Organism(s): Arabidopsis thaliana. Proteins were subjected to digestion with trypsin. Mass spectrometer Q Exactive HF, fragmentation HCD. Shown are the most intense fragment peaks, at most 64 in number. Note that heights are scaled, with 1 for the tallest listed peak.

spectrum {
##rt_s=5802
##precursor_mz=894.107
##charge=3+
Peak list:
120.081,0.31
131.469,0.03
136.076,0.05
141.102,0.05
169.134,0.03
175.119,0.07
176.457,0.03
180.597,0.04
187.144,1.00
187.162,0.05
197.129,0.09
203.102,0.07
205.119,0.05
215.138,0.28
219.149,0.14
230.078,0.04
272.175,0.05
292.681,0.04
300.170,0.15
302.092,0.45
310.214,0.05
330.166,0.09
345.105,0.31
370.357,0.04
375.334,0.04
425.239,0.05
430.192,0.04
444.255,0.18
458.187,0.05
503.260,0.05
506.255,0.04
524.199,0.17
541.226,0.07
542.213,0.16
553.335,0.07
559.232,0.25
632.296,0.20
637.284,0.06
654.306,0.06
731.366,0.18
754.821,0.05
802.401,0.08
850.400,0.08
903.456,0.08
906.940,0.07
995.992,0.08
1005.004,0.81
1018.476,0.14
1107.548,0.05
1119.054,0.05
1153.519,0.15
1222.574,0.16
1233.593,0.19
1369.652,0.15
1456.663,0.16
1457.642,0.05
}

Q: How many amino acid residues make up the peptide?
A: Residue count: 24.

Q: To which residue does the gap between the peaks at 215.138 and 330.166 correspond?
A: They sit 115.028 apart, and that matches aspartate (D) (residue mass 115.027).

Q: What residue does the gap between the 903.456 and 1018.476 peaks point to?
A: That is a gap of 115.020, so it matches aspartate (D) (residue mass 115.027).

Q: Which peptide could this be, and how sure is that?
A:
#1 TIDNDIPVIDKSFGFDTAVEEAQR, confident, 99%

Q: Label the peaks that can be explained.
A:
120.081,immonium F
175.119,y1
187.144,a2
197.129,b2-18
215.138,b2
230.078,internal-DN
310.214,internal-IPV
330.166,b3
345.105,internal-DND
425.239,internal-DIPV
458.187,internal-IDND
503.260,y4
541.226,b5-18
542.213,b5-17
553.335,internal-PVIDK
559.232,b5
632.296,y5
654.306,b6-18
731.366,y6
802.401,y7
850.400,y15(2+)
903.456,y8
906.940,y16(2+)
995.992,y18-18(2+)
1005.004,y18(2+)
1018.476,y9
1119.054,y20(2+)
1222.574,y11
1233.593,y22(2+)
1369.652,y12
1456.663,y13

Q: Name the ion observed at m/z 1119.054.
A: The peak at m/z 1119.054 belongs to y20(2+), i.e. the last 20 residues (DIPVIDKSFGFDTAVEEAQR), charge 2+.